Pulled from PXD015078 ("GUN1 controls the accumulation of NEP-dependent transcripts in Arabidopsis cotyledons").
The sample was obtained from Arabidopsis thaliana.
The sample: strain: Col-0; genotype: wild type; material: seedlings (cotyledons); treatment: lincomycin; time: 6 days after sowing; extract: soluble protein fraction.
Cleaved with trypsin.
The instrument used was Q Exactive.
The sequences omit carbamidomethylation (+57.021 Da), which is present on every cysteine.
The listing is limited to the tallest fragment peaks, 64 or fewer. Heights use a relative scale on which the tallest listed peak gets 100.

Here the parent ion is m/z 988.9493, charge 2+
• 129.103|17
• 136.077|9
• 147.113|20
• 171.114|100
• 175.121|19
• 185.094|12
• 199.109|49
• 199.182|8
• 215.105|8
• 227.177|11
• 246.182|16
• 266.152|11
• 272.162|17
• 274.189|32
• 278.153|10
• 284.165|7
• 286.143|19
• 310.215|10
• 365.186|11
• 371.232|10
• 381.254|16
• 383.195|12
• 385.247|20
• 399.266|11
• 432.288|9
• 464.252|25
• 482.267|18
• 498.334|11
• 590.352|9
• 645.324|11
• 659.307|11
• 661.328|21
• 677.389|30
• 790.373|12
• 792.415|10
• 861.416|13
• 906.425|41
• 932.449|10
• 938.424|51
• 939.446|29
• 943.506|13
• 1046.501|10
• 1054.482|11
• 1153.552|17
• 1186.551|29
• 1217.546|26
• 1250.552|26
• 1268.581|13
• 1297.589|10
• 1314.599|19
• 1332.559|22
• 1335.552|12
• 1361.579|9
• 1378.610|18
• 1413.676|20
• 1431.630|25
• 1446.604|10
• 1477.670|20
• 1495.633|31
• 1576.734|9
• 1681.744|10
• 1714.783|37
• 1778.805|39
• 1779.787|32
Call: TPPSVYDYDM[Oxidation]DSGTSVVK
Confidence: firm
Other contenders: none
Chemical formula: C85H129N19O33S
Calculated mass: 1975.8721 Da
Explained intensity: 60%
Cleavages seen: 15 of 17
Observed mass: 1975.884 Da
Explained peaks:
129.103 y1-H2O
136.077 immonium Y
147.113 y1
171.114 a2
185.094 internal PS
199.109 b2
246.182 y2
266.152 internal PSV-H2O
278.153 b3-H2O
284.165 internal PSV
365.186 b4-H2O
383.195 b4
432.288 y4
464.252 b5-H2O
482.267 b5
590.352 y6
645.324 b6
659.307 internal PPSVYD
677.389 y7
792.415 y8
906.425 y17-CH4SO(2+)
938.424 y17(2+)
939.446 y9
1054.482 y10
1153.552 y11-CH4SO
1217.546 y11
1332.559 y12
1431.630 y13-CH4SO
1495.633 y13
1681.744 y15
1714.783 y16-CH4SO
1778.805 y16